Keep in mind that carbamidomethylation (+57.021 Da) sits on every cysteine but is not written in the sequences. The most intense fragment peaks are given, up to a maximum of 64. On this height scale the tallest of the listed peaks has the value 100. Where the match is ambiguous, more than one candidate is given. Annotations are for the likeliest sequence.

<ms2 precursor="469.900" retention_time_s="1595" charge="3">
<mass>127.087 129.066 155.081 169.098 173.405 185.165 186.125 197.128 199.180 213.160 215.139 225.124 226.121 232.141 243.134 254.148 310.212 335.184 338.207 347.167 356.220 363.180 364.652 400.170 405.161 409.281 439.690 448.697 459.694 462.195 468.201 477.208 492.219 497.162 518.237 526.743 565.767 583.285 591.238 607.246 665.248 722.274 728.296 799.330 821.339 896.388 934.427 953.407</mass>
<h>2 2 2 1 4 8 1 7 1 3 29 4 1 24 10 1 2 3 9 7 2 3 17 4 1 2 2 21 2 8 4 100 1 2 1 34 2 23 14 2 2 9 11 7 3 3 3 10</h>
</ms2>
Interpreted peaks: 477.208 (y(9)++) | 526.743 (y(10)++) | 215.139 (a(2)+) | 232.141 (y(2)+) | 583.285 (y(11)++) | 448.697 (y(8)++) | 364.652 (y(6)++) | 591.238 (y(5)+) | 728.296 (y(6)+) | 953.407 (y(9)+) | 243.134 (b(2)+) | 338.207 (b(3)-H2O+) | 185.165 (int(LV-CO)) | 462.195 (y(4)+) | 347.167 (y(3)+) | 799.330 (y(7)+) | 400.170 (y(7)++) | 468.201 (y(9)-H2O++) | 225.124 (b(2)-H2O+) | 213.160 (int(LV)) | 896.388 (y(8)+) | 363.180 (int(GPAH)) | 356.220 (b(3)+) | 155.081 (int(GP)) | 127.087 (int(GP-CO)) | 439.690 (y(8)-H2O++) | 497.162 (int(HEN[Deamidated]D)) | 226.121 (int(GPA)) | 169.098 (int(PA)) | 254.148 (int(VGP))
Suggested sequence: EILVGPAHEN[Deamidated]DGR
Conf.: firm
PTMs: deamidation on N10
Elemental formula: C59H94N18O22
Calculated monoisotopic mass: 1406.6790 Da
Intensity explained: 88%
Protein match: Putative oxidoreductase (FEAC_05060, A0A0D8FWX2)
Species: Ferrimicrobium acidiphilum
Precursor neutral mass: 1406.678 Da

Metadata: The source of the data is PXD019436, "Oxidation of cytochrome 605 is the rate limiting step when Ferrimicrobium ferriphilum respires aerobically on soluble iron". Species: Ferrimicrobium acidiphilum DSM 19497. Conditions of this sample: strain: DSM 19497; material: cells. Proteins were cut into peptides with trypsin. Fragmentation by HCD; spectra measured on Orbitrap Fusion.